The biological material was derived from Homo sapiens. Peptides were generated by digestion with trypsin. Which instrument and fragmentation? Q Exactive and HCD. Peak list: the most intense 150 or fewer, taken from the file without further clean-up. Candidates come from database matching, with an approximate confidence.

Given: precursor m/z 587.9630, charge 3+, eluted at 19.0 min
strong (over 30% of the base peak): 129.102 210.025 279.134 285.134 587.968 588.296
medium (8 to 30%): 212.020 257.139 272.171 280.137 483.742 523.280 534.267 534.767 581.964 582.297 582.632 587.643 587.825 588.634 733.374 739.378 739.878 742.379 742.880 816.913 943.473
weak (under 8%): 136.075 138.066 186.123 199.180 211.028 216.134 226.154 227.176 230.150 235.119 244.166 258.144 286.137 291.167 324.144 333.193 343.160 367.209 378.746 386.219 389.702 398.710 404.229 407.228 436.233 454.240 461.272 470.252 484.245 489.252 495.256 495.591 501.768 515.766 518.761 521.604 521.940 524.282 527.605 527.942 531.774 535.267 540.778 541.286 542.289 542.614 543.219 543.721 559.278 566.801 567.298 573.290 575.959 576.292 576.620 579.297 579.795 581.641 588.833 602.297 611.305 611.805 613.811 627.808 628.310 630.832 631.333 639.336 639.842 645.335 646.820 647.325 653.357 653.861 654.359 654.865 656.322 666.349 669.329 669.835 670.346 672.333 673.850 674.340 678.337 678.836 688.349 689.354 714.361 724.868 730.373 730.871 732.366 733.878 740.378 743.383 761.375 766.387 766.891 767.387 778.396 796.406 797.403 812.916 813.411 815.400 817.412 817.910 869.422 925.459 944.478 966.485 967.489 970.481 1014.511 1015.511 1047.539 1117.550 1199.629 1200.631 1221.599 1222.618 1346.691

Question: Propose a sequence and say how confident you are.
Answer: HFGKAPGTPHSHTKPY
Probability correct: 0.99

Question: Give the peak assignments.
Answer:
136.075 imm. Y
186.123 GK internal
226.154 KP internal
230.150 TK internal
235.119 PH internal
257.139 a2
258.144 a2+i
279.134 y2
280.137 y2+i
285.134 b2
286.137 b2+i
324.144 b3-H2O
333.193 FGK internal
367.209 HTK internal
389.702 b8-H2O²⁺
398.710 b8²⁺
404.229 FGKA internal
407.228 y3
454.240 SHTK internal
470.252 b4
483.742 y8²⁺
484.245 y8²⁺+i
515.766 b10²⁺
523.280 b5-H2O
524.282 b5-H2O+i
534.267 y9²⁺
534.767 y9²⁺+i
535.267 y9²⁺+2i
541.286 b5
542.289 b5+i
559.278 b11²⁺
581.964 p-H2O³⁺
582.297 p-H2O³⁺+i
582.632 p-H2O³⁺+2i
587.968 p³⁺
602.297 y11-H2O²⁺
611.305 y11²⁺
611.805 y11²⁺+i
627.808 b12²⁺
628.310 b12²⁺+i
645.335 y5
646.820 y12²⁺
647.325 y12²⁺+i
669.329 b13-H2O²⁺
669.835 b13-H2O²⁺+i
678.337 b13²⁺
678.836 b13²⁺+i
688.349 PHSHTK internal
689.354 PHSHTK internal+i
714.361 y6-H2O
730.373 y14-H2O²⁺
730.871 y14-NH3²⁺
732.366 y6
733.374 b14-H2O²⁺
733.878 b14-H2O²⁺+i
739.378 y14²⁺
739.878 y14²⁺+i
740.378 y14²⁺+2i
742.379 b14²⁺
742.880 b14²⁺+i
743.383 b14²⁺+2i
778.396 b8-H2O
796.406 b8
797.403 b8+i
812.916 y15²⁺
813.411 y15²⁺+i
869.422 y7
966.485 y8
967.489 y8+i
1117.550 b11
1221.599 y11

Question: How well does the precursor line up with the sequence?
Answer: By calculation the m/z is 587.9655, which means an error of -4.3 ppm.

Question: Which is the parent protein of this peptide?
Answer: Large ribosomal subunit protein eL18 (RPL18, Q07020), residues 151 to 166.

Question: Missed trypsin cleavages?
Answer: Cleavage did not occur after K4; the total is 1.

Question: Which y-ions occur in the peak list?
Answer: y2, y3, y5, y6, y7, y8, y9, y11, y12, y14 and y15.